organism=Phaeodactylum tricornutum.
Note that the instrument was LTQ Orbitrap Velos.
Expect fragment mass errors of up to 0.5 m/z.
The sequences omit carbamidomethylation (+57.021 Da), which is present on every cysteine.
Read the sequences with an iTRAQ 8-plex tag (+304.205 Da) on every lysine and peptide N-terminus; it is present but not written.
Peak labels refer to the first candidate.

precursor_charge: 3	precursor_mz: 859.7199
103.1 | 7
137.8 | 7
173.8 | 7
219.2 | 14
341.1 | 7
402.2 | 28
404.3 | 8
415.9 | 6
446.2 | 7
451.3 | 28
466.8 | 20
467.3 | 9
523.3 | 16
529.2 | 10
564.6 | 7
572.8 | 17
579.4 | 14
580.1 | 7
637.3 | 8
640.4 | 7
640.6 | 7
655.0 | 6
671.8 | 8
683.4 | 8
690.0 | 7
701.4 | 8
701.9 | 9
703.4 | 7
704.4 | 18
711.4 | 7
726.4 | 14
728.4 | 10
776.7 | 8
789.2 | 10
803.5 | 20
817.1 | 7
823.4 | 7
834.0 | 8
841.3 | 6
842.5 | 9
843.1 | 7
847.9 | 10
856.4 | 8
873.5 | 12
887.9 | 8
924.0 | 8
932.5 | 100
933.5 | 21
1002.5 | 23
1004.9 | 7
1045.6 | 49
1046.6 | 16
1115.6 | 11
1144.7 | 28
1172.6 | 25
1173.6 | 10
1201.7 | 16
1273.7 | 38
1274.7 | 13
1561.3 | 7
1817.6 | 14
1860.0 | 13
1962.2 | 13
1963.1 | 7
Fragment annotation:
451.3,y1 +K
579.4,y2 +Q
932.5,y5 +DS[+79.9663]A
466.8,y5(2+)
1045.6,y6 +L
523.3,y6(2+)
823.4,b11(2+)
803.5,y11-98(2+)
856.4,b5-18
933.5,y5 13C
1046.6,y6 13C
Likeliest peptide: DQVNIEMAS[+79.9663]CLDS[+79.9663]AQK
Reliability: fairly confident
Other candidates: nothing close
Monoisotopic mass: 2576.1514 Da | Bond coverage: 4 of 15